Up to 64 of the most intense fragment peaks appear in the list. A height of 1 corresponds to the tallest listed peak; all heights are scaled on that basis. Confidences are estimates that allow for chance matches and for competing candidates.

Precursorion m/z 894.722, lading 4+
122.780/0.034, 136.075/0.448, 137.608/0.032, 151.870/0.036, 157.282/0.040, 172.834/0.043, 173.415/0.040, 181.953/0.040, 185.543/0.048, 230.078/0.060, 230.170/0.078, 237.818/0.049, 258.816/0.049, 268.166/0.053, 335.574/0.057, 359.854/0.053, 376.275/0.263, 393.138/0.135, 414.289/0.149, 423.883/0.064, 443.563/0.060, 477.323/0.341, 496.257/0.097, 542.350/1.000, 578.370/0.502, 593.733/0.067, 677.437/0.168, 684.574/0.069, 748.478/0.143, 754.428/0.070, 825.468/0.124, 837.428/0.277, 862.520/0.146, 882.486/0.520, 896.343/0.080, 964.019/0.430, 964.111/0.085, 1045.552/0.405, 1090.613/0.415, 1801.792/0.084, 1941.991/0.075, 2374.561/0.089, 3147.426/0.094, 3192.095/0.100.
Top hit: [+229.1629]-AIQPDAGYYNDLVPPIGMLNNPMNAVTTK[+229.1629] (confident)
Modifications: a TMT 6/10/11-plex tag on the N-terminus and a TMT 6/10/11-plex tag on K29; Monoisotopic mass: 3574.8570 Da; Backbone bonds with an ion: 14 of 28; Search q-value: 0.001; Protein: pre-mRNA 3' end processing protein WDR33 (WDR33, Q9C0J8); Residues: 81-109; Species: Homo sapiens; Neutral mass: 3574.859 Da
Matched peaks:
ion	m/z
y1	376.28
y2	477.32
y3	578.37
y4	677.44
y5	748.48
y6	862.52
y8	1090.61
y16^2+	964.02
b2	414.29
b3	542.35
b5	754.43
b6	825.47
b7	882.49
b8	1045.55
ND internal	230.08
PIG internal	268.17
YND internal	393.14
PPIGM internal	496.26
imm. Y	136.08
whole tag	230.17

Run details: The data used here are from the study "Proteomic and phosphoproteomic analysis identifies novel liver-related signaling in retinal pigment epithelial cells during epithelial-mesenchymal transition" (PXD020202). The sample is from Homo sapiens. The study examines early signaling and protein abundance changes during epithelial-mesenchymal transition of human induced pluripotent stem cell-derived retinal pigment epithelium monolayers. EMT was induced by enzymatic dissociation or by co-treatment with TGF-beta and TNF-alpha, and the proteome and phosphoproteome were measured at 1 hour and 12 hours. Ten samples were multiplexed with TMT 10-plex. Recorded for this sample: strain: hiPSC-derived retinal pigment epithelium (from IMR-90 fibroblast iPSCs); material: cells. Digestion enzyme: trypsin. Analysis was carried out on Q Exactive. These are deconvoluted peaks, so an ion of higher charge, the precursor included, can appear at its 1+ m/z.